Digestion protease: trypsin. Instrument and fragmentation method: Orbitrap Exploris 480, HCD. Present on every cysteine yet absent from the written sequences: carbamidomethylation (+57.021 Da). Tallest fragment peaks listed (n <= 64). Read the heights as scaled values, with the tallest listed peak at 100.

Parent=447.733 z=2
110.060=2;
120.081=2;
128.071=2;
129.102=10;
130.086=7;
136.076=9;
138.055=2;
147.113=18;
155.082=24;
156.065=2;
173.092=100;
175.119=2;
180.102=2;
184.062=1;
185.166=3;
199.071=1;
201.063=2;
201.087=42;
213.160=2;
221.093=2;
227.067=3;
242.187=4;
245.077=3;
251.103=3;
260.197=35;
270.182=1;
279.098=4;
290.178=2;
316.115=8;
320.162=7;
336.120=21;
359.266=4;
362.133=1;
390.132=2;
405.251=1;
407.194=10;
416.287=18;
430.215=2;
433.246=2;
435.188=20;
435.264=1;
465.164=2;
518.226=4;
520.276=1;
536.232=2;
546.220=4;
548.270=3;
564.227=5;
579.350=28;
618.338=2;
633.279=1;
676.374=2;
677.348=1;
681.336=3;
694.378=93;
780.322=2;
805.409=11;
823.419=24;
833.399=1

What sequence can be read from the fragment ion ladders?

Precursor m/z 447.733 at 2+ works out to 893.451 Da neutral mass.

y-ion ladder, read starting at the C-terminus, from H2O plus a proton (19.018):
y1 147.113: +128.095 = K
y2 260.197: +113.084 = L/I
y3 359.266: +99.069 = V
y4 416.287: +57.021 = G
y5 579.350: +163.063 = Y
y6 694.378: +115.028 = D
y7 823.419: +129.041 = E
MH+ exceeds the last y ion by 71.04, corresponding to A

From a start of one proton (1.007), the b ions read from the N-terminal end:
b2 201.087: +200.080 = a gap consistent with A + E
b3 316.115: +115.028 = D

The peptide in the match is AEDYGVIK, at 893.449 Da by calculation. Telling L from I takes more than these masses.

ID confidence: 99%
Peak annotations: 129.10 [y1-H2O], 130.09 [y1-NH3], 136.08 [Imm-Y], 147.11 [y1], 173.09 [a2], 185.17 [int. VI-CO], 201.09 [b2], 213.16 [int. VI], 221.09 [int. YG], 227.07 [int. ED-H2O], 242.19 [y2-H2O], 245.08 [int. ED], 251.10 [int. DY-CO], 260.20 [y2], 270.18 [int. GVI], 279.10 [int. DY], 290.18 [y5^2+], 316.12 [b3], 320.16 [int. YGV], 336.12 [int. DYG], 359.27 [y3], 416.29 [y4], 433.25 [int. YGVI], 435.19 [int. DYGV], 465.16 [int. EDYG], 579.35 [y5], 676.37 [y6-H2O], 677.35 [y6-NH3], 694.38 [y6], 805.41 [y7-H2O], 823.42 [y7]